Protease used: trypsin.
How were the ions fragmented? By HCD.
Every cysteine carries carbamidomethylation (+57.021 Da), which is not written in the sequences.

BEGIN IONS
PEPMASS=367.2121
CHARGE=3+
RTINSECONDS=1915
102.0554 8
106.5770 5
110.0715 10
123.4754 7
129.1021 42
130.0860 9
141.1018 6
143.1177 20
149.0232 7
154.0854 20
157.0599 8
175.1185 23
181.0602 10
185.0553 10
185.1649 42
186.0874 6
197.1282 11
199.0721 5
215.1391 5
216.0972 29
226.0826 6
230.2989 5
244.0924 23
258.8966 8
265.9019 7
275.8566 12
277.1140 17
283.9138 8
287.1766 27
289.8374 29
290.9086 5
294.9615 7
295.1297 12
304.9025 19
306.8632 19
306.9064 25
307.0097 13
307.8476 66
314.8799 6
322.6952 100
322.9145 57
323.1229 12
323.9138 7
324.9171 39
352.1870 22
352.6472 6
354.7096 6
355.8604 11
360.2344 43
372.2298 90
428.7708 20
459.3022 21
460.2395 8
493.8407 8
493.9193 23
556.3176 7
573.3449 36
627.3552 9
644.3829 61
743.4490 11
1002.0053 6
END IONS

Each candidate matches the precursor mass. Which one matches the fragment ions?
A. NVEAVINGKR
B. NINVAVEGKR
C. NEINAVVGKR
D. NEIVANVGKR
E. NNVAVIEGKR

D
b and y ion matches: 2 for A, 2 for B, 7 for C, 11 for D and 2 for E.

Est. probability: 99%
Ions assigned: y1 +R 175.12, y3 +GK 360.23, y4 +V 459.30, y5 +N 573.34, y5²⁺ 287.18, y6 +A 644.38, y6²⁺ 322.70, y7 +V 743.45, y7²⁺ 372.23, y8²⁺ +I 428.77, b2 +NE 244.09, y5-NH3 556.32, y6-NH3 627.36, b2-H2O 226.08, a2 216.10, internal AN 186.09, imm. E 102.06